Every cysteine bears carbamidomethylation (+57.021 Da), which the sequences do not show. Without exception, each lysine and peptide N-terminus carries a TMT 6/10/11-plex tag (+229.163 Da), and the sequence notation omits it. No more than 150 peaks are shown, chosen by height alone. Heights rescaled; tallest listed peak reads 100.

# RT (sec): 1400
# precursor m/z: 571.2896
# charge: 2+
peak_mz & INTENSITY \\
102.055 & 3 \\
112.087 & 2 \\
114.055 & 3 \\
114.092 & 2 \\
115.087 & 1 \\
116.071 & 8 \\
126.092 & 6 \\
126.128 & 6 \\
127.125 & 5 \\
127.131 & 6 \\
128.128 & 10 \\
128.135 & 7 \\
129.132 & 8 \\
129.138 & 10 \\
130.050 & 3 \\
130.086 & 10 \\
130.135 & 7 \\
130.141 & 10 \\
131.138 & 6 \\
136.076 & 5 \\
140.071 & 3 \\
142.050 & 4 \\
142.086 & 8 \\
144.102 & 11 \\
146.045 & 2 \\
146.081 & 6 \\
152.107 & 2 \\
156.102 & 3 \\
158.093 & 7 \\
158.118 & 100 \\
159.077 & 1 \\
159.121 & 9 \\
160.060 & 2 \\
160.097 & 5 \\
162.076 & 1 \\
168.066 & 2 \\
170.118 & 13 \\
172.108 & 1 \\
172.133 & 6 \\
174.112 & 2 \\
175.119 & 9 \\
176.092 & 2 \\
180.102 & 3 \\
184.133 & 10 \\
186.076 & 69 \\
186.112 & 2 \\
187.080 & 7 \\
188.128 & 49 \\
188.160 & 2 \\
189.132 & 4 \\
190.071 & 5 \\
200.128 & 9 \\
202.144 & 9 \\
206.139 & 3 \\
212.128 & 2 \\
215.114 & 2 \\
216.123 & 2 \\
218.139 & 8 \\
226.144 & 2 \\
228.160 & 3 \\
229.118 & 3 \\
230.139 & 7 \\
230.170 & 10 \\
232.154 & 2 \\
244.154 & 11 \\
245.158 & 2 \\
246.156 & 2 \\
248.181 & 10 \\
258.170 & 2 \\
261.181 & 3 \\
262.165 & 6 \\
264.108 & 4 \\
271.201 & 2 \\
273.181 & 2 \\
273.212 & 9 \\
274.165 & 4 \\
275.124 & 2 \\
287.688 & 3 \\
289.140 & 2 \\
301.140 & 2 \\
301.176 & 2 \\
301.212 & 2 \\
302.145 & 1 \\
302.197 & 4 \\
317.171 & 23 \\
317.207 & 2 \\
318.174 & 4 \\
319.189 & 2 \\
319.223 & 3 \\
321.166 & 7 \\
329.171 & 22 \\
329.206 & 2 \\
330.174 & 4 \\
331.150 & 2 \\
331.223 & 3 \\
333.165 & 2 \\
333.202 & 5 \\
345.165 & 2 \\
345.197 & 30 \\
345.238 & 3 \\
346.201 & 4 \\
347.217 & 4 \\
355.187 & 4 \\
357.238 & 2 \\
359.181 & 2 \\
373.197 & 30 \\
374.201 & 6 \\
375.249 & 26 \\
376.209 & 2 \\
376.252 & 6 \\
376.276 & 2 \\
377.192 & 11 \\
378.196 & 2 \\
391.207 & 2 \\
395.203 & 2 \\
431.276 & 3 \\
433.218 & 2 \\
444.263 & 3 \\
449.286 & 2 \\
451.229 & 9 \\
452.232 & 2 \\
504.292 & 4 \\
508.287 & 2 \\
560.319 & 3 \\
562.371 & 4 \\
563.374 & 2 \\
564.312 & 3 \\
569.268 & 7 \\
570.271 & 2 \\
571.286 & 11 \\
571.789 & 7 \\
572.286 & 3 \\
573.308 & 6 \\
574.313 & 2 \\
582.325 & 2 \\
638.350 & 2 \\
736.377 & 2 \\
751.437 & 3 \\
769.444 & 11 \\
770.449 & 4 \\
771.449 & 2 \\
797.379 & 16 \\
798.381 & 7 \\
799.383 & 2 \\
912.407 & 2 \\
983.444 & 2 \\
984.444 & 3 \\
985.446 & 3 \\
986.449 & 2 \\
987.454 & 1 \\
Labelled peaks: 175.119 [y_1], 569.268 [y_5], 797.379 [y_7], 345.197 [b_1], 444.263 [b_2], 573.308 [b_3], 736.377 [b_4], 158.093 [y_1-NH3], 215.114 [y_2-NH3], 571.286 [parent^2+], 102.055 [imm E], 112.087 [imm R-NH3], 136.076 [imm Y], 230.170 [intact tag], 126.128 [reporter], 127.125 [reporter], 127.131 [reporter], 128.128 [reporter], 128.135 [reporter], 129.132 [reporter], 129.138 [reporter], 130.135 [reporter], 130.141 [reporter], 131.138 [reporter], 346.201 [b_1 iso1], 570.271 [y_5 iso1], 571.789 [parent^2+ iso1], 572.286 [parent^2+ iso2], 574.313 [b_3 iso1], 798.381 [y_7 iso1], 799.383 [y_7 iso2]
Proposed sequence: N(deam)VEYSSGR (prob. 50%); or other (prob. 50%)
Observed mass: 1140.565 Da

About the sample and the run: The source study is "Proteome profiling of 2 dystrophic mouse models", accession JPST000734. This one is from Mus musculus. The sample: strain: C57BL/6 background; material: tibialis anterior muscle; health: mixed: healthy and Duchenne muscular dystrophy models; time: 16 weeks of age; multiplexed genotypes: wild type, mdx, mdx52 (3 mice each); fraction: IEF fraction 20. The protein sample was treated with trypsin for digestion. The instrument was Q Exactive, and the fragmentation method was HCD.